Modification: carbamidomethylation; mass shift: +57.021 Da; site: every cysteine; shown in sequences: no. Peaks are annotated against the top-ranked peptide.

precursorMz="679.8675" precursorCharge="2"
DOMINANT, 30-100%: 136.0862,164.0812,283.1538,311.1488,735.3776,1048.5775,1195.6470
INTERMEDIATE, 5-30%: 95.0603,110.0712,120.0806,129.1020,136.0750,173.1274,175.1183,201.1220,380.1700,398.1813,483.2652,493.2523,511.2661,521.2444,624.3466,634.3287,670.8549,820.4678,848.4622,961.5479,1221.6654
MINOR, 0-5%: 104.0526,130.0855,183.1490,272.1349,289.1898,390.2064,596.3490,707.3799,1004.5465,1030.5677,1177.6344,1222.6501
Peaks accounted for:
175.1183 → y(1)+
390.2064 → y(3)+
521.2444 → y(4)+
634.3287 → y(5)+
735.3776 → y(6)+
848.4622 → y(7)+
961.5479 → y(8)+
1048.5775 → y(9)+
1195.6470 → y(10)+
164.0812 → b(1)+
311.1488 → b(2)+
398.1813 → b(3)+
511.2661 → b(4)+
624.3466 → b(5)+
272.1349 → y(2)-NH3+
1030.5677 → y(9)-H2O+
1177.6344 → y(10)-H2O+
380.1700 → b(3)-H2O+
493.2523 → b(4)-H2O+
707.3799 → b(6)-H2O+
820.4678 → b(7)-H2O+
136.0862 → a(1)+
283.1538 → a(2)+
596.3490 → a(5)+
670.8549 → precursor-H2O++
173.1274 → SL-CO internal
201.1220 → SL internal
104.0526 → immonium M
110.0712 → immonium H
120.0806 → immonium F
Suggested sequence: [Delta:H(2)C(2)]-HFSLLTIMTNR (highly likely, 85%)
Theoretical neutral mass: 1357.7176 Da | Mass error: +2.1 ppm | Share of listed intensity explained: 90% | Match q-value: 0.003 | Species: Bos taurus | Order taken from the database: T9-N10

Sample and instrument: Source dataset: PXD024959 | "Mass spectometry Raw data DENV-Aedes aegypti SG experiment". The study's record names Aedes aegypti and Dengue virus. Protein digestion was performed with trypsin.